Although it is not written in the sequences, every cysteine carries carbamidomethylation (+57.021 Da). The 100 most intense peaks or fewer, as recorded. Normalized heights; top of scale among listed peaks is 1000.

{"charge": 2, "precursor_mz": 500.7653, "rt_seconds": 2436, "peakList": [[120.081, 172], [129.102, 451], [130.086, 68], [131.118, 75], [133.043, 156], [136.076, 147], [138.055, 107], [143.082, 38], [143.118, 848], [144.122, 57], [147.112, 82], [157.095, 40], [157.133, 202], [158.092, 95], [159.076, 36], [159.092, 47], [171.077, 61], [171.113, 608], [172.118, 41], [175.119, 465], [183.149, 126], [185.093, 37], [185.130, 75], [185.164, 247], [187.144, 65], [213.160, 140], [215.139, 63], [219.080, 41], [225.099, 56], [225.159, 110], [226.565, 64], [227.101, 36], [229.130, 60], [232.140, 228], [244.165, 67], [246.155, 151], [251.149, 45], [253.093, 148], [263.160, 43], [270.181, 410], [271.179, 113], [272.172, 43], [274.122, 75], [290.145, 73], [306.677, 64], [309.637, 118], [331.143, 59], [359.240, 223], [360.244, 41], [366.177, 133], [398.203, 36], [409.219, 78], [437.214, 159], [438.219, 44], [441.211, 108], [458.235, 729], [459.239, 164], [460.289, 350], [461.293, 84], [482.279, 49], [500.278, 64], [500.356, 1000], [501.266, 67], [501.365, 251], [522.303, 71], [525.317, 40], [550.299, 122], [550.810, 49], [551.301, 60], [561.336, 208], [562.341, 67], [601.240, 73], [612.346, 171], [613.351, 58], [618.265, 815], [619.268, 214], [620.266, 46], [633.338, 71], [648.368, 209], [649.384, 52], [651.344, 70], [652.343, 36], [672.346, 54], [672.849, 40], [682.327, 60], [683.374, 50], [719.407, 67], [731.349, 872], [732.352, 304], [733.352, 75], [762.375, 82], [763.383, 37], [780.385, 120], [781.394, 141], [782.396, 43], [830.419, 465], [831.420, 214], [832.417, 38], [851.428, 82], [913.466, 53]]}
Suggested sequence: GIVLCPEGR - confident
Modified residues: only the fixed ones; Monoisotopic mass: 999.5172 Da; Error: -1.1 ppm; Share of listed intensity explained: 50%; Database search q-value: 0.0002; From protein: Amino acid/amide ABC transporter ATP-binding protein 2, HAAT family (Ferpe_0631, H9UB67); Residues: 87-95
Assignments: {"175.119": "y1", "232.140": "y2", "458.235": "y4", "618.265": "y5", "309.637": "y5^2", "731.349": "y6", "366.177": "y6^2", "830.419": "y7", "171.113": "b2", "270.181": "b3", "158.092": "y1-NH3", "441.211": "y4-NH3", "601.240": "y5-NH3", "143.118": "a2", "185.164": "internal-IV-CO", "213.160": "internal-IV", "227.101": "internal-PE", "274.122": "internal-LC", "133.043": "Imm-C(cam)", "144.122": "a2+i", "172.118": "b2+i", "459.239": "y4+i", "619.268": "y5+i", "732.352": "y6+i", "733.352": "y6+2i", "831.420": "y7+i", "832.417": "y7+2i"}

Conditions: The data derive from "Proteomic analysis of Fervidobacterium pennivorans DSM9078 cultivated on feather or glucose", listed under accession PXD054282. Source species: Fervidobacterium pennivorans DSM 9078. Recorded for this sample: strain: DSM 9078; genome: CP003260. Peptides were produced with trypsin as the protease. Note that the instrument was Orbitrap Exploris 480.